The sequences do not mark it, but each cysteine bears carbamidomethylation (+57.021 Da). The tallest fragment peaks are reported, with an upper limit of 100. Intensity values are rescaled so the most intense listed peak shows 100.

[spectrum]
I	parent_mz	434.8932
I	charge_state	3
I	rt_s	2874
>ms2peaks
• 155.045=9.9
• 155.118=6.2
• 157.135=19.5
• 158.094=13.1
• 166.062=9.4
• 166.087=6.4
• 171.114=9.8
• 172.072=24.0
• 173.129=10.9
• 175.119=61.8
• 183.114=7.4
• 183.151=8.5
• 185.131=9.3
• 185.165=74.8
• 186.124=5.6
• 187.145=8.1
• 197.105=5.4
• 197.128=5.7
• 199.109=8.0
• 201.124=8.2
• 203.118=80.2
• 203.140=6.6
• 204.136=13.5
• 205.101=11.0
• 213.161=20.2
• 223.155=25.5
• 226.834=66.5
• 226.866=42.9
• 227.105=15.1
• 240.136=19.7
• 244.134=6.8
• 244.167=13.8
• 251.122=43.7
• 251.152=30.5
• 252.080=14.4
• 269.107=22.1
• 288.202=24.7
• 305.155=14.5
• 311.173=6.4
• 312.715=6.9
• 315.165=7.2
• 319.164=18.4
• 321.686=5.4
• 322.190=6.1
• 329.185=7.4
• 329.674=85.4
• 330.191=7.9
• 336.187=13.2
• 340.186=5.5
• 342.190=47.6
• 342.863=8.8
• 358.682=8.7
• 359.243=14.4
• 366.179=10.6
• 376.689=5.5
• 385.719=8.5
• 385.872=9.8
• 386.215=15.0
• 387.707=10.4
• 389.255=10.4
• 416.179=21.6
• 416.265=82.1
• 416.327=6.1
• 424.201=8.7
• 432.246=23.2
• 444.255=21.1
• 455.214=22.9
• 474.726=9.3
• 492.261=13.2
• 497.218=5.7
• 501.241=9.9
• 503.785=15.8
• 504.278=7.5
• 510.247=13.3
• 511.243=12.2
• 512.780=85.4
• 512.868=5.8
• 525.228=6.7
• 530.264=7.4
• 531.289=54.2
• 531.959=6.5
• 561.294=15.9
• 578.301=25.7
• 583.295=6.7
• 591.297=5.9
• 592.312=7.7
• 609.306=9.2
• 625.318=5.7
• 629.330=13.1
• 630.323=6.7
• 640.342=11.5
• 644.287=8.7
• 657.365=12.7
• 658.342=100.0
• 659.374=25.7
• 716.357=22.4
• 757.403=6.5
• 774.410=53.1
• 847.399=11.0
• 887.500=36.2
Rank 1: FMHLDKDGAIR
Confidence in the match: 99%
Elemental formula: C57H91N17O16S | Calculated monoisotopic mass: 1301.6550 Da | Matched intensity: 36% | Bonds covered: 10 of 10 | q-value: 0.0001 | Organism: Escherichia coli | Residues whose order the peaks leave open: none
Assigned peaks: y1-NH3 at 158.094; y1 at 175.119; a2 at 251.122; y2 at 288.202; y6-NH3(2+) at 321.686; y6(2+) at 330.191; y9(3+) at 342.190; y3 at 359.243; int(HLD) at 366.179; y10(3+) at 385.872; y7(2+) at 387.707; b3 at 416.179; y4 at 416.265; y8(2+) at 444.255; int(MHLD) at 497.218; y9-H2O(2+) at 503.785; b4-H2O at 511.243; y9(2+) at 512.780; y5 at 531.289; y10(2+) at 578.301; b5 at 644.287; y6 at 659.374; y7 at 774.410; y8 at 887.500

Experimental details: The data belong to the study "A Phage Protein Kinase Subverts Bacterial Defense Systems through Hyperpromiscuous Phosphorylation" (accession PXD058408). The sample comes from Escherichia coli. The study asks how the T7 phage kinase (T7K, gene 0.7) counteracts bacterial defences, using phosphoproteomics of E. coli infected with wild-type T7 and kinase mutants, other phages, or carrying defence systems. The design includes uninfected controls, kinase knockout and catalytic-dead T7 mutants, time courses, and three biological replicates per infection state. Sample conditions: material: cells. Cleavage enzyme: trypsin. Fragmentation | HCD.